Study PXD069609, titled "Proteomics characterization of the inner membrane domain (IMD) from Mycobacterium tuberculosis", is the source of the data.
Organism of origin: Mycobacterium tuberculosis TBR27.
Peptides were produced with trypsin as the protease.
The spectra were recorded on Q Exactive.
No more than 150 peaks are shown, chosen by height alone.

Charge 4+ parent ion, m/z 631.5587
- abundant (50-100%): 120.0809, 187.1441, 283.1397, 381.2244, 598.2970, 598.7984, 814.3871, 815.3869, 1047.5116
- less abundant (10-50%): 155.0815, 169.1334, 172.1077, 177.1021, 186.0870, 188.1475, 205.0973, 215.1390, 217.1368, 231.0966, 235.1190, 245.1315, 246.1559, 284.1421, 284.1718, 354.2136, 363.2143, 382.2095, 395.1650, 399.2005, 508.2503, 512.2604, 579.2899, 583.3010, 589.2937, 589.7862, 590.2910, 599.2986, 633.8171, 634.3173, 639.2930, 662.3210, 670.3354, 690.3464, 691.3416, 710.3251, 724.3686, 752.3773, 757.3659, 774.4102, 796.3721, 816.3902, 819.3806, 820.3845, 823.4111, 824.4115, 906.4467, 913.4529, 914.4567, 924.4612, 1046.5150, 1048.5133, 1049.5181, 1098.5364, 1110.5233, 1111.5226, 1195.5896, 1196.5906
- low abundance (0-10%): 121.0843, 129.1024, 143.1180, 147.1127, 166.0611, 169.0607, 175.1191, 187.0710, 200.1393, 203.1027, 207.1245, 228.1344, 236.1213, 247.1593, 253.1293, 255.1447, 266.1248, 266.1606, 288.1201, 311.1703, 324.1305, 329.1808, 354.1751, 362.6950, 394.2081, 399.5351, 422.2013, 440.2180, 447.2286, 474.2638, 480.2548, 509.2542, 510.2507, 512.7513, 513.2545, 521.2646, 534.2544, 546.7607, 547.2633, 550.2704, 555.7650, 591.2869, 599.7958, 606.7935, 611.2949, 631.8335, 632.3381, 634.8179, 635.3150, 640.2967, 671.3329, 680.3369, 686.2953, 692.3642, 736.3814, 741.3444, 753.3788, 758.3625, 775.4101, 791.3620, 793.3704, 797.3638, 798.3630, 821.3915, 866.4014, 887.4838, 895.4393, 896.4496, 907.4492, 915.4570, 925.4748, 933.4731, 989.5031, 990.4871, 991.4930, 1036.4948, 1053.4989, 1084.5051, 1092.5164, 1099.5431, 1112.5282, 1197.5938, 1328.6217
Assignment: LMAGHELATEGFAPGQVGSSAMPHK
ID confidence: confident, 99%
Modified residues: none | Theoretical neutral mass: 2522.2046 Da | Precursor error: +0.4 ppm | Share of listed intensity explained: 67% | Order taken from the database: L1-M2, A3-H5
Fragment assignments: F immonium (120.08), F immonium M+1 (121.08), y1-H2O (129.10), y1 (147.11), PG internal (155.08), EG-H2O internal (169.06), GF-CO internal (177.10), GQ internal (186.09), EG internal (187.07), QV-CO internal (200.14), TE-CO internal (203.10), GF internal (205.10), PH-CO internal (207.12), a2 (217.14), QV internal (228.13), TE internal (231.10), PH internal (235.12), PH internal M+1 (236.12), b2 (245.13), y7 3+ (253.13), AGH internal (266.12), y2-H2O (266.16), PGQ internal (283.14), PGQ internal M+1 (284.14), y2 (284.17), TEG internal (288.12), GHE internal (324.13), APGQ internal (354.18), y3-H2O (363.21), y3 (381.22), PGQV internal (382.21), AGHE internal (395.17), y12 3+ (399.20), y12 3+ M+1 (399.54), b5 (510.25), y4 (512.26), y10-NH3 2+ (512.75), y10-NH3 2+ M+1 (513.25), y10 2+ (521.26), b11-H2O 2+ (546.76), b11-H2O 2+ M+1 (547.26), b11 2+ (555.77), y5 (583.30), y12-H2O 2+ (589.29), y12-NH3 2+ (589.79), y12-NH3 2+ M+1 (590.29), y18 3+ (591.29), y12 2+ (598.30), y12 2+ M+1 (598.80), y12 2+ M+2 (599.30), y12 2+ M+3 (599.80), a6 (611.29), y13 2+ (633.82), y13 2+ M+1 (634.32), y13 2+ M+2 (634.82), y13 2+ M+3 (635.32), b6 (639.29), b6 M+1 (640.30), y6 (670.34), y6 M+1 (671.33), b7 (752.38), b7 M+1 (753.38), y7 (757.37), y7 M+1 (758.36), y8-H2O (796.37), y8-NH3 (797.36), y8-NH3 M+1 (798.36), y8 (814.39), y8 M+1 (815.39), y8 M+2 (816.39), b8 (823.41), b8 M+1 (824.41), y9-H2O (895.44), y9-H2O M+1 (896.45), b9-H2O (906.45), b9-H2O M+1 (907.45), y9 (913.45), y9 M+1 (914.46), y9 M+2 (915.46), b9 (924.46), b9 M+1 (925.47), b10 (1053.50), b11-H2O (1092.52), y11 (1098.54), y11 M+1 (1099.54), b11 (1110.52), b11 M+1 (1111.52), b11 M+2 (1112.53), y12 (1195.59), y12 M+1 (1196.59), y12 M+2 (1197.59), b13 (1328.62)